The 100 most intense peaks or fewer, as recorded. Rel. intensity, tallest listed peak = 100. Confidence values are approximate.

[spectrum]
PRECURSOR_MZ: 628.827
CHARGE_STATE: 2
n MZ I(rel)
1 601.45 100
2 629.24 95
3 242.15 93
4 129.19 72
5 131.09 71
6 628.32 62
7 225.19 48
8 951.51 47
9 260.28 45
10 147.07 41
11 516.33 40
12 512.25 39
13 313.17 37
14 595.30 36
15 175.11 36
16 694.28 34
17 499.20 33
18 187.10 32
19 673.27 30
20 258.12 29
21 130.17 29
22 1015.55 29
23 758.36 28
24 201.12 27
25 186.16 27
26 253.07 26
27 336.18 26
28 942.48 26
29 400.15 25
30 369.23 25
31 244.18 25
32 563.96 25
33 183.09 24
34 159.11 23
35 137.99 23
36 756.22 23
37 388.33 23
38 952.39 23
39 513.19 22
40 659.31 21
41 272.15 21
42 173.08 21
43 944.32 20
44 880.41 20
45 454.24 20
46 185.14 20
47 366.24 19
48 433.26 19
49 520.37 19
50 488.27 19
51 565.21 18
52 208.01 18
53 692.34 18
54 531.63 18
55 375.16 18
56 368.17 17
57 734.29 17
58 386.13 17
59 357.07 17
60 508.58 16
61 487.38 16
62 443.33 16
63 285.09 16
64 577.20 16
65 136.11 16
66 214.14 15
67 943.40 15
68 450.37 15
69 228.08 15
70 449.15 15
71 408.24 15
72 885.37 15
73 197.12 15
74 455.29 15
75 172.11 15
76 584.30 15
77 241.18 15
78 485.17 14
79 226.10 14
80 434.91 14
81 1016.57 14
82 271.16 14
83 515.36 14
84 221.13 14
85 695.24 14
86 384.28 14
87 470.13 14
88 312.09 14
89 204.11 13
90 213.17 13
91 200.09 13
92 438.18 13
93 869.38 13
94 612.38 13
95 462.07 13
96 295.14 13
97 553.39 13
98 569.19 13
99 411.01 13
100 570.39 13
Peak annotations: 147.07 y1 +K | 260.28 y2 +I | 375.16 y3 +D | 512.25 y4 +H | 659.31 y5 +M(+15.99) | 758.36 y6 +V | 1015.55 y8 +AW | 242.15 b2 +LQ | 313.17 b3 +A | 499.20 b4 +W | 225.19 b2-NH3 | 295.14 b3-H2O | 214.14 a2 | 285.09 a3 | 159.11 immonium W | 1016.57 y8 isotope
Likeliest peptide: LQAWVM(+15.99)HDIK, near certain
Calculated mass: 1255.6383 Da
Share of listed intensity explained: 21%
Cleavages seen: 8 of 9
Taxon: Rattus norvegicus
Measured neutral mass: 1255.639 Da
Order not shown by the fragments: L1-Q2

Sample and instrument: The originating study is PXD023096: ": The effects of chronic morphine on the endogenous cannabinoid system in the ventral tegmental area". The sample was sourced from Rattus norvegicus. Sample conditions: strain: Sprague Dawley; material: ventral tegmental area tissue; extract: RIPA lysate, SDS-PAGE in-gel trypsin digest. Spectrometer: Orbitrap Fusion Lumos. The fragment scans are low resolution (about ±0.5 m/z).